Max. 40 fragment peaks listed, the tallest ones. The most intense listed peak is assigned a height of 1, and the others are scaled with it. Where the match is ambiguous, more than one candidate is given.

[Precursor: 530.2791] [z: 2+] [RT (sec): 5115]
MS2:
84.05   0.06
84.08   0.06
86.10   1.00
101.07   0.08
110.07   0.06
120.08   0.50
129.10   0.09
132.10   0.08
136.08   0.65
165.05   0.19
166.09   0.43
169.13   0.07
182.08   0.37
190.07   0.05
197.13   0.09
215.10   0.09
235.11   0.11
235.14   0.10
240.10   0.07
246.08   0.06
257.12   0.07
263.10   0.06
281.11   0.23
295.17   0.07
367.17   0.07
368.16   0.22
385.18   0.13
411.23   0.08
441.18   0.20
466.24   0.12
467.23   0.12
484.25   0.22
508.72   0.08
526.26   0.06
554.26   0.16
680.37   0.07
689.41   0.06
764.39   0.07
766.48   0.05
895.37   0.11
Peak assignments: 166.09 (y1); 281.11 (y2); 257.12 (b2); 385.18 (b3); 484.25 (b4); 680.37 (b6); 263.10 (y2-H2O); 240.10 (b2-NH3); 367.17 (b3-H2O); 368.16 (b3-NH3); 466.24 (b4-H2O); 467.23 (b4-NH3); 101.07 (a1); 411.23 (int. PVVD); 84.05 (immonium Q-NH3); 120.08 (immonium F)
Hits:
1. QQQVPVVDF, 0.99
Molecular formula: C48H74N12O15
Mass error: +3.8 ppm
Explained intensity: 39%
Bonds covered: 6 of 8
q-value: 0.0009
Source protein: SNRPN upstream reading frame protein (SNURF, Q9Y675)
Protein positions: 47-55
Precursor neutral mass: 1058.544 Da

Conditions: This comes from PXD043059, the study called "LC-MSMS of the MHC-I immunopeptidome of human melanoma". Sampled organism(s): Homo sapiens. Conditions of this sample: extract: MHC class I immunoprecipitated peptides. Take into account that no protease digestion was applied to these peptides. The measurements were made on orbitrap.